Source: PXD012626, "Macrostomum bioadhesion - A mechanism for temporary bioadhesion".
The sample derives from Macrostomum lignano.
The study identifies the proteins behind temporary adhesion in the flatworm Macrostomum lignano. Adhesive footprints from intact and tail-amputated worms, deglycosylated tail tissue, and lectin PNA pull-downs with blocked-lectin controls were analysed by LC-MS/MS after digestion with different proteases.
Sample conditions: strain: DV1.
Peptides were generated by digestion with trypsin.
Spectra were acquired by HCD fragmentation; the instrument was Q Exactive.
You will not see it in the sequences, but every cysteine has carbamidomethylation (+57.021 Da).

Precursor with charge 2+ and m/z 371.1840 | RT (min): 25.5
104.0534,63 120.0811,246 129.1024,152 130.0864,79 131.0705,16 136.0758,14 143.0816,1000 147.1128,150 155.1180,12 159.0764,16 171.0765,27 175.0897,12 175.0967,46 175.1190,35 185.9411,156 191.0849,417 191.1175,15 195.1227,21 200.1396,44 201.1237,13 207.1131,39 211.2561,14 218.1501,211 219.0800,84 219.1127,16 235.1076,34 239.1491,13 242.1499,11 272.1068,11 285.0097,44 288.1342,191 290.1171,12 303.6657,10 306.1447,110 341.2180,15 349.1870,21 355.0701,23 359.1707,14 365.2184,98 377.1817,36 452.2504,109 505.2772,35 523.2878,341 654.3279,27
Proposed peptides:
  SMASFAK, 99%
PTMs: none | Calculated monoisotopic mass: 740.3527 Da | Mass error: +1.0 ppm | Intensity explained: 63% | Bond coverage: 6 of 6 | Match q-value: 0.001
Assignments: a2 = 191.0849; y5 = 523.2878; imm(F) = 120.0811; y2 = 218.1501; int(ASF-H2O) = 288.1342; y1-H2O = 129.1024; y1 = 147.1128; int(ASF) = 306.1447; y4 = 452.2504; y3 = 365.2184; b2 = 219.0800; y1-NH3 = 130.0864; imm(M) = 104.0534; y2-H2O = 200.1396; int(SF-CO) = 207.1131; int(ASFA) = 377.1817; y5-H2O = 505.2772; int(SF) = 235.1076; y6 = 654.3279; int(AS) = 159.0764; int(FA) = 219.1127; int(FA-CO) = 191.1175; y2-NH3 = 201.1237; b3 = 290.1171; b3-H2O = 272.1068